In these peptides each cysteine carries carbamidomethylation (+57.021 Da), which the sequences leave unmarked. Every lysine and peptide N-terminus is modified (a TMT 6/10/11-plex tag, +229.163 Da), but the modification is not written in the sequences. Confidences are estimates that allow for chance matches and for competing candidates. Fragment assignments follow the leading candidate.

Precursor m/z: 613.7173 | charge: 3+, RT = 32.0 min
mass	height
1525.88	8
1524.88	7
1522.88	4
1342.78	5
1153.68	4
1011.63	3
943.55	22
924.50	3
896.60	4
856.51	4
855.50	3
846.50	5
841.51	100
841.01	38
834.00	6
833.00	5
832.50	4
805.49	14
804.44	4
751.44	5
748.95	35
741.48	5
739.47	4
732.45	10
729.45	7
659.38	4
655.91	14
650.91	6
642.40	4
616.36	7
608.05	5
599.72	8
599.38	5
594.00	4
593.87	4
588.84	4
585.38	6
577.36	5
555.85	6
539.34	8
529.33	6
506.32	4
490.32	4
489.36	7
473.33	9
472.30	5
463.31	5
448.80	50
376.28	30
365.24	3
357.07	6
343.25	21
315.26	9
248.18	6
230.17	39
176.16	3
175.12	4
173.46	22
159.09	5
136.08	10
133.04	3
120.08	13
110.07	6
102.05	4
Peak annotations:
- 376.28: y1 +K
- 539.34: y2 +Y
- 896.60: y3 +K
- 448.80: y3^2
- 1011.63: y4 +D
- 506.32: y4^2
- 555.85: y5^2 +V
- 655.91: y7^2 +SI
- 748.95: y8^2 +W
- 343.25: b1 +L
- 529.33: b2 +W
- 616.36: b3 +S
- 729.45: b4 +I
- 943.55: b6 +VD
- 650.91: b7^2 +K
- 642.40: b7-17^2
- 315.26: a1
- 608.05: precursor-17^3
- 136.08: Imm-Y
- 159.09: Imm-W
- 230.17: tag ion
Suggested sequence: LWSIVDKYK
Match confidence: 99%
Modified residues: only the fixed ones
Mass error: +1.4 ppm
Intensity explained: 44%
Bonds covered: 8 of 8
Source protein: Acetyl-coenzyme A synthetase, cytoplasmic (ACSS2, Q9NR19)
Residues: 394-402
Residues the ladder does not order: none

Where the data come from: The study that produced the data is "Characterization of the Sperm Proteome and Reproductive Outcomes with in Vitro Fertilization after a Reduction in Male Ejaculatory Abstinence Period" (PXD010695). This one is from Homo sapiens. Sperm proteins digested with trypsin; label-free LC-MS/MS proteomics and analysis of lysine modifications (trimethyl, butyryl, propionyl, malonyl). Experimental condition: material: sperm from semen; clinical group: normal. The protease used was trypsin. The spectra come from Orbitrap Fusion, and fragmentation was by HCD.